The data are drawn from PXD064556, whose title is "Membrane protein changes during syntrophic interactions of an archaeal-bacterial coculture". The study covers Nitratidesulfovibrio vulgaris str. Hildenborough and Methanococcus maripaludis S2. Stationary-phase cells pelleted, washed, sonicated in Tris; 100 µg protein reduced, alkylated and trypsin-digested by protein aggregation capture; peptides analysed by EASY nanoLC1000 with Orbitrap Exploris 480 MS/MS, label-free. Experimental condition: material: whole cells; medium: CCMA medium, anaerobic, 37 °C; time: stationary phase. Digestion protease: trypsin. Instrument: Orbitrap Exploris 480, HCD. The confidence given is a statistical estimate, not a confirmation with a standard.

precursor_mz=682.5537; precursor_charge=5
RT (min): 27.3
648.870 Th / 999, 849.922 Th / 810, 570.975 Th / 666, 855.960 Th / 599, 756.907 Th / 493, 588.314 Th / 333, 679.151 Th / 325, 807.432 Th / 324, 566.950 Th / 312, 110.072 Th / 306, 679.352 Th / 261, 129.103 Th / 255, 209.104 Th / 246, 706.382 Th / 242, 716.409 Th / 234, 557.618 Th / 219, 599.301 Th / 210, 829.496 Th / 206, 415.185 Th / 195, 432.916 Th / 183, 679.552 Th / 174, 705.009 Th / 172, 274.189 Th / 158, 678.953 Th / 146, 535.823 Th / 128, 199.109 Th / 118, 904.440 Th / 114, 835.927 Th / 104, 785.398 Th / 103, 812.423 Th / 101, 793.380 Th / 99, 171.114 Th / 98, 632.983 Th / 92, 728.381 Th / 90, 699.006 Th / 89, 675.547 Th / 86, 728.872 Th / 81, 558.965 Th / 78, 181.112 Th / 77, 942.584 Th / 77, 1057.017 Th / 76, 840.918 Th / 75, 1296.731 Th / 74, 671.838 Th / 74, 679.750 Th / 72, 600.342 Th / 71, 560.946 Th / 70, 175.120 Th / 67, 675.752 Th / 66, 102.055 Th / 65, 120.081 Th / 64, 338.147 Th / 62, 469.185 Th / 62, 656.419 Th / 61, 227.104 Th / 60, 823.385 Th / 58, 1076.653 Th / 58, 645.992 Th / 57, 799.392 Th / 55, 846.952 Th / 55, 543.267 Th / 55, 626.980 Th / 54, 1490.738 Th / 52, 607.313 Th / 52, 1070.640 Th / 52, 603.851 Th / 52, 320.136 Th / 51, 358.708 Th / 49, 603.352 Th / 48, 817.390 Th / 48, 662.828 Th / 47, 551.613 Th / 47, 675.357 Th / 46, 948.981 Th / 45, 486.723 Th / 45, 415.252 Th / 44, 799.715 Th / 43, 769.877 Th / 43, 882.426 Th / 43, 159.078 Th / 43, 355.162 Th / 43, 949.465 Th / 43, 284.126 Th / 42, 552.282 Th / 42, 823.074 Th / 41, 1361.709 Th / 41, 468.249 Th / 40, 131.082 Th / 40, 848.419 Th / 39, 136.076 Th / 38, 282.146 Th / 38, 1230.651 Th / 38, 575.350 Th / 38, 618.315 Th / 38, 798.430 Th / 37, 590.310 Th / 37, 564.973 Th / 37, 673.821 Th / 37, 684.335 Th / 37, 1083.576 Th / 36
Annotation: 175.12 is y1 +R; 274.19 is y2 +V; 588.31 is y5 +GQE; 716.41 is y6 +K; 358.71 is y6++; 829.50 is y7 +I; 415.25 is y7++; 942.58 is y8 +I; 1070.64 is y10 +GA; 535.82 is y10++; 600.34 is y11++ +E; 1296.73 is y12 +P; 648.87 is y12++; 432.92 is y12+++; 706.38 is y13++ +D; 756.91 is y14++ +T; 807.43 is y15++ +T; 855.96 is y16++ +P; 570.98 is y16+++; 209.10 is b2 +HA; 338.15 is b3 +E; 469.19 is b4 +M; 486.72 is b8++; 543.27 is b9++ +I; 607.31 is b10++ +K; 671.84 is b11++ +E; 728.38 is b12++ +L; 785.40 is b14++ +GG; 849.92 is b15++ +E; 566.95 is b15+++; 599.30 is b16+++ +P; 948.98 is b17++ +T; 632.98 is b17+++; 1057.02 is b19++ +TD; 705.01 is b19+++; 798.43 is y15-H2O++; 846.95 is y16-H2O++; 320.14 is b3-H2O; 662.83 is b11-H2O++; 840.92 is b15-H2O++; 181.11 is a2; 678.95 is precursor-H2O^5; 679.15 is precursor-NH3^5; 171.11 is LG internal; 199.11 is PT internal; 227.10 is EP internal; 284.13 is GEP internal; 355.16 is PEGA internal; 415.19 is PTTD internal; 468.25 is PEGAI internal; 102.06 is Imm-E; 110.07 is Imm-H; 120.08 is Imm-F; 679.35 is precursor-NH3^5 13C; 679.55 is precursor-NH3^5 13C2; 679.75 is precursor-NH3^5 13C3
Interpretation: HAEMFAERIKELGGEPTTDPEGAIIKGQEVR
Chance of being right: 0.99
Runners-up: n/a
Modified residues: none | Precursor mass error: +5.2 ppm | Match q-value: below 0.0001 | Protein match: Bacterioferritin (bfr, Q72C87) | Protein positions: 61-91 | Species: Nitratidesulfovibrio vulgaris | Order not shown by the fragments: H1-A2, F5-R8, G22-A23, G27-E29